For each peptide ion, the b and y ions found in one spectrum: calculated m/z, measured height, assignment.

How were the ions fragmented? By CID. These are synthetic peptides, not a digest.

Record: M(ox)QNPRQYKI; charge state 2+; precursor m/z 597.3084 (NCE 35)
mz[260.197] = 139 <y2>
mz[276.101] = 319 <b2>
mz[276.163] = 319 <y4^2+>
mz[322.153] = 3 <b5^2+>
mz[354.214] = 8 <y5^2+>
mz[386.182] = 32 <b6^2+>
mz[390.144] = 281 <b3>
mz[423.260] = 93 <y3>
mz[459.761] = 112 <y7^2+>
mz[467.714] = 138 <b7^2+>
mz[487.197] = 19 <b4>
mz[531.761] = 999 <b8^2+>
mz[551.319] = 35 <y4>
mz[643.298] = 116 <b5>
mz[707.420] = 59 <y5>
mz[771.357] = 267 <b6>
mz[804.473] = 606 <y6>
mz[918.516] = 315 <y7>
mz[934.420] = 700 <b7>
mz[1046.574] = 14 <y8>
mz[1062.515] = 16 <b8>

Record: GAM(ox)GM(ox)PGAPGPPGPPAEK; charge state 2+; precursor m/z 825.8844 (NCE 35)
mz[276.101] = 6 <b3>
mz[276.155] = 6 <y2>
mz[333.123] = 4 <b4>
mz[347.193] = 1 <y3>
mz[444.245] = 7 <y4>
mz[473.753] = 1 <y10^2+>
mz[480.158] = 150 <b5>
mz[509.272] = 1 <y11^2+>
mz[541.298] = 40 <y5>
mz[577.211] = 33 <b6>
mz[586.309] = 21 <y13^2+>
mz[598.320] = 10 <y6>
mz[634.232] = 24 <b7>
mz[659.827] = 16 <y14^2+>
mz[688.337] = 28 <y15^2+>
mz[695.372] = 27 <y7>
mz[705.269] = 498 <b8>
mz[761.855] = 51 <y16^2+>
mz[792.425] = 89 <y8>
mz[797.374] = 4 <y17^2+>
mz[802.322] = 11 <b9>
mz[849.446] = 20 <y9>
mz[859.344] = 51 <b10>
mz[946.499] = 999 <y10>
mz[956.396] = 16 <b11>
mz[1017.536] = 40 <y11>
mz[1053.449] = 6 <b12>
mz[1074.558] = 24 <y12>
mz[1110.471] = 42 <b13>
mz[1171.611] = 779 <y13>
mz[1207.523] = 7 <b14>
mz[1304.576] = 2 <b15>
mz[1318.646] = 10 <y14>
mz[1375.613] = 46 <b16>
mz[1375.667] = 46 <y15>
mz[1504.656] = 40 <b17>
mz[1522.703] = 1 <y16>

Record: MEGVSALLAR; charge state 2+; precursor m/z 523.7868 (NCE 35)
mz[175.119] = 19 <y1>
mz[246.156] = 67 <y2>
mz[261.090] = 290 <b2>
mz[272.184] = 4 <y5^2+>
mz[318.112] = 134 <b3>
mz[359.240] = 136 <y3>
mz[365.235] = 3 <y7^2+>
mz[393.745] = 9 <y8^2+>
mz[417.180] = 267 <b4>
mz[458.267] = 67 <y9^2+>
mz[472.324] = 328 <y4>
mz[504.212] = 96 <b5>
mz[543.361] = 356 <y5>
mz[575.249] = 72 <b6>
mz[630.393] = 999 <y6>
mz[688.333] = 59 <b7>
mz[729.462] = 88 <y7>
mz[786.483] = 892 <y8>
mz[801.417] = 56 <b8>
mz[872.455] = 28 <b9>
mz[915.526] = 109 <y9>

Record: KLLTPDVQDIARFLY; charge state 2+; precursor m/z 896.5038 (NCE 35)
mz[295.165] = 6 <y2>
mz[355.270] = 38 <b3>
mz[384.237] = 1 <b7^2+>
mz[442.234] = 6 <y3>
mz[448.266] = 13 <b8^2+>
mz[449.245] = 4 <y7^2+>
mz[456.318] = 145 <b4>
mz[513.274] = 3 <y8^2+>
mz[553.371] = 10 <b5>
mz[562.322] = 2 <b10^2+>
mz[597.840] = 10 <b11^2+>
mz[598.335] = 57 <y4>
mz[620.322] = 12 <y10^2+>
mz[668.398] = 187 <b6>
mz[668.848] = 187 <y11^2+>
mz[669.372] = 135 <y5>
mz[675.891] = 90 <b12^2+>
mz[719.372] = 43 <y12^2+>
mz[749.425] = 137 <b13^2+>
mz[767.466] = 63 <b7>
mz[782.456] = 352 <y6>
mz[805.967] = 389 <b14^2+>
mz[832.456] = 40 <y14^2+>
mz[897.483] = 4 <y7>
mz[1010.552] = 206 <b9>
mz[1025.542] = 110 <y8>
mz[1123.636] = 41 <b10>
mz[1124.610] = 318 <y9>
mz[1194.673] = 36 <b11>
mz[1239.637] = 51 <y10>
mz[1336.690] = 999 <y11>
mz[1350.774] = 11 <b12>
mz[1437.737] = 228 <y12>
mz[1497.842] = 9 <b13>
mz[1550.821] = 150 <y13>
mz[1610.927] = 3 <b14>
mz[1663.905] = 53 <y14>

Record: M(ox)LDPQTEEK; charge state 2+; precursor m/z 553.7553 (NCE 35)
mz[261.127] = 342 <b2>
mz[276.155] = 60 <y2>
mz[317.656] = 1 <y5^2+>
mz[366.182] = 37 <y6^2+>
mz[376.154] = 410 <b3>
mz[405.198] = 42 <y3>
mz[423.696] = 17 <y7^2+>
mz[473.206] = 5 <b4>
mz[480.238] = 2 <y8^2+>
mz[506.246] = 107 <y4>
mz[601.265] = 32 <b5>
mz[634.304] = 9 <y5>
mz[702.313] = 24 <b6>
mz[731.357] = 999 <y6>
mz[831.355] = 87 <b7>
mz[846.384] = 749 <y7>
mz[959.468] = 38 <y8>
mz[960.398] = 69 <b8>